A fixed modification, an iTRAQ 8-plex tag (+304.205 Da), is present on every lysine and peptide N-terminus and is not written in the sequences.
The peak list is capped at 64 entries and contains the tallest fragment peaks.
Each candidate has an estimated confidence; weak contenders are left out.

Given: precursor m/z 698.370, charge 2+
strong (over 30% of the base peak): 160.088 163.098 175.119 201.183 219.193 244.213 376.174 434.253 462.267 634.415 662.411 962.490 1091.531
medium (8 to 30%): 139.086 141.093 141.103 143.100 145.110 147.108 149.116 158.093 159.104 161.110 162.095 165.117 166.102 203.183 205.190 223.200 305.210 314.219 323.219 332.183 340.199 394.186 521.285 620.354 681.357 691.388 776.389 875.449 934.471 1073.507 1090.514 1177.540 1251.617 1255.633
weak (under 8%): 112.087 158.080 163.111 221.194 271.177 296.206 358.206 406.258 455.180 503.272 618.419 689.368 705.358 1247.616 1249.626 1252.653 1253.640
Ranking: {"ESVAQDSSLR": 0.99}
Mods: only the fixed ones
Chemical formula: C50[13C]7H98N17[15N]O22
Calculated mass: 1394.7308 Da
Explained intensity: 37%
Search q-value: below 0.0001
Protein: Adenylosuccinate synthetase (A0A3Q1G2L4)
Position in protein: 29-38
Protein's organism: Acanthochromis polyacanthus
Stretches of unproven order: Q5-D6, S7-L9
Explained peaks: imm(R-NH3) at 112.087, y1-NH3 at 158.093, y1 at 175.119, y2-NH3 at 271.177, intact tag at 305.210, y3-NH3 at 358.206, a1 at 406.258, b1 at 434.253, y4 at 462.267, b2-H2O at 503.272, b2 at 521.285, b3 at 620.354, precursor-H2O^2 at 689.368, b4 at 691.388, y6 at 705.358, y7 at 776.389, y8 at 875.449, b6 at 934.471, y9 at 962.490, b8-H2O at 1090.514, b8-NH3 at 1091.531

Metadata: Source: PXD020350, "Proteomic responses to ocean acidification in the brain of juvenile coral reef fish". The material is from Acanthochromis polyacanthus. The sample: material: whole brain; time: juvenile, 5 weeks old; extract: protein, tryptic peptides, SCX fractionated; mixed channels: control and elevated CO2 (short-term, long-term, inter-generational) for sensitive and tolerant parental phenotypes. The peptides result from digestion with trypsin. Measured on Q Exactive HF.